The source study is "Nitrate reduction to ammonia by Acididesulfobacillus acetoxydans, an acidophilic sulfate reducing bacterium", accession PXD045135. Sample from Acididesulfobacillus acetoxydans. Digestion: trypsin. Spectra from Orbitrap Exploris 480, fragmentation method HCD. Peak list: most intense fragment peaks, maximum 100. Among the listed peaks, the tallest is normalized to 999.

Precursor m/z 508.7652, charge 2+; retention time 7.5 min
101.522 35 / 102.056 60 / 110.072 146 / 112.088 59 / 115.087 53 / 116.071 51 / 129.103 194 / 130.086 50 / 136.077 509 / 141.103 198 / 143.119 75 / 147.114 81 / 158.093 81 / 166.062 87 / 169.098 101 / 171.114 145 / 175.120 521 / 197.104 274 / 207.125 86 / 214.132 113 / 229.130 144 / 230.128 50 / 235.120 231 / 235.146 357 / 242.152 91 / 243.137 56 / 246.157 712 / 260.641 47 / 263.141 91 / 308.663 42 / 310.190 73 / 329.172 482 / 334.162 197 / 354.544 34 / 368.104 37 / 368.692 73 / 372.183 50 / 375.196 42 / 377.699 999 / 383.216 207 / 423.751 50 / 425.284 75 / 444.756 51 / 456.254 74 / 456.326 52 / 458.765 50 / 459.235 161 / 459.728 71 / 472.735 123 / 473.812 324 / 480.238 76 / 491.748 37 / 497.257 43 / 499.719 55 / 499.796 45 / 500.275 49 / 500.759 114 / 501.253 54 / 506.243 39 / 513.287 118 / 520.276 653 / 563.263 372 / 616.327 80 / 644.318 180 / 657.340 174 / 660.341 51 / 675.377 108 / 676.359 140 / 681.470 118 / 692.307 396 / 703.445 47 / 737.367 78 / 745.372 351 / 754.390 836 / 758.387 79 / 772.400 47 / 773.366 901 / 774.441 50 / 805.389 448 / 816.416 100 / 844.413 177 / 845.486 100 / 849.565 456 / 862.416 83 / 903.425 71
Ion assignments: y6++ at 377.699, y6 at 754.390, y2 at 246.157, y4 at 520.276, y1 at 175.120, imm Y at 136.077, y5++ at 329.172, a2 at 235.146, int(PH) at 235.120, y3 at 383.216, y5 at 657.340, y7++ at 459.235, imm H at 110.072, y2-NH3 at 229.130, b2 at 263.141, int(PH-CO) at 207.125, y1-NH3 at 158.093, y6-NH3 at 737.367, imm R-NH3 at 112.088, int(PHH) at 372.183, y4++ at 260.641, b4 at 497.257
Best match: VYPHHHAR
Estimated confidence: 0.99
Alternative assignments: none
Mods: none
Molecular formula: C46H65N17O10
Error: +5.7 ppm
Intensity explained: 45%
Backbone bonds with an ion: 7 of 7
Protein: N-acyl-L-amino acid amidohydrolase (DEACI_0801, A0A8S0X6S2)
Cleavage: one end was not made by the enzyme
Residues whose order the peaks leave open: none